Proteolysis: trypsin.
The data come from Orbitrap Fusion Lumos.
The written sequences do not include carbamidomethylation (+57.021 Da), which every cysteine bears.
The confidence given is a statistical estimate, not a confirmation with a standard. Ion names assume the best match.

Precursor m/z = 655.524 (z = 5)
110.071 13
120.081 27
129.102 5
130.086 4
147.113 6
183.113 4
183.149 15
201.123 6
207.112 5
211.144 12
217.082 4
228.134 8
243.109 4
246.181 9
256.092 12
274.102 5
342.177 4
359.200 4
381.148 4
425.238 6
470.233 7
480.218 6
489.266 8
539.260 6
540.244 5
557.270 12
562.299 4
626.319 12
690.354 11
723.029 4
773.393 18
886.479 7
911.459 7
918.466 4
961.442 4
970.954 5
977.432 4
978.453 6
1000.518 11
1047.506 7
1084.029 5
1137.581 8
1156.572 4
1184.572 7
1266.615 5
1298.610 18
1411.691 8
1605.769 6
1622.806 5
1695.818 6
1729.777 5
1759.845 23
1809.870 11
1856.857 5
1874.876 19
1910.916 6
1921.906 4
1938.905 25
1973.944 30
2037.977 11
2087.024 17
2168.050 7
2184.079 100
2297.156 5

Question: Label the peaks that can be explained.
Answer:
147.113  y1 +K
246.181  y2 +V
489.266  y4 +NE
626.319  y5 +H
773.393  y6 +F
886.479  y7 +I
1000.518  y8 +N
1137.581  y9 +H
1266.615  y10 +E
1622.806  y13 +QVE
1759.845  y14 +H
1874.876  y15 +D
1973.944  y16 +V
2087.024  y17 +L
2184.079  y18 +P
2297.156  y19 +L
228.134  b2 +LN
342.177  b3 +N
470.233  b4 +Q
557.270  b5 +S
977.432  b9
129.102  y1-H2O
130.086  y1-NH3
1605.769  y13-NH3
1856.857  y15-H2O
1084.029  y18-NH3++
539.260  b5-H2O
540.244  b5-NH3
183.149  int(LP-CO)
211.144  int(LP)
217.082  int(TD)
243.109  int(NQ)
256.092  int(GTD-H2O)
274.102  int(GTD)
425.238  int(PLVD)
480.218  int(VDHQ)
562.299  int(PLVDH)
690.354  int(PLVDHQ)
110.071  imm. H
120.081  imm. F

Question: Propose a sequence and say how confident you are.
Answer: LNNQSFGTDLPLVDHQVEEHNIFHNEVK
Assignment confidence: near certain

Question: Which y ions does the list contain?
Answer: y1, y2, y4, y5, y6, y7, y8, y9, y10, y13, y14, y15, y16, y17, y18 and y19.

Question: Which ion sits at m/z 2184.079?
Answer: The peak at m/z 2184.079 belongs to y18, i.e. the last 18 residues (PLVDHQVEEHNIFHNEVK), charge 1+.